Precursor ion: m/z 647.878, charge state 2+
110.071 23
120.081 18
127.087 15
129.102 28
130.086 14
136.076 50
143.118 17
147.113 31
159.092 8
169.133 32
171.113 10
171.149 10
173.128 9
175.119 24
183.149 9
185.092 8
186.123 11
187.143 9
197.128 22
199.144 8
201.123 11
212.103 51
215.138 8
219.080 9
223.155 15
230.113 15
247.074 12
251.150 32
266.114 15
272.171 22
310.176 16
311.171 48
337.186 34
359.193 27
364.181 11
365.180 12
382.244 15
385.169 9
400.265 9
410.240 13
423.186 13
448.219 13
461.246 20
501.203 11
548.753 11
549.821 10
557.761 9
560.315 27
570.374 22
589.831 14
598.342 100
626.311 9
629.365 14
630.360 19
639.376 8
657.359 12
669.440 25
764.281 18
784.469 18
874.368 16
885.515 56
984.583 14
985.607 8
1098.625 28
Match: VPNVTDVGLKPR
Reliability: very strong, 99%
Mods: none; Molecular formula: C57H99N17O17; Matched intensity: 39%; Backbone bonds with an ion: 10 of 11; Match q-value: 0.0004; Neutral mass: 1293.741 Da; Order taken from the database: G8-L9
Annotation: 169.133 = a2, 175.119 = y1, 197.128 = b2, 272.171 = y2, 311.171 = b3, 382.244 = a4, 400.265 = y3, 410.240 = b4, 549.821 = y10²⁺, 570.374 = y5, 589.831 = y11-NH3²⁺, 598.342 = y11²⁺, 626.311 = b6, 669.440 = y6, 784.469 = y7, 885.515 = y8, 984.583 = y9, 1098.625 = y10

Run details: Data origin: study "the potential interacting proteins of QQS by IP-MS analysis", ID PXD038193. Derived from Arabidopsis thaliana. Sample conditions: material: anthers; time: flower stage 12-15; genotype: QQS overexpression (35S:QQS-GFP); extract: anti-GFP immunoprecipitation. The proteins had been digested by trypsin. Spectra were recorded on LTQ using HCD fragmentation.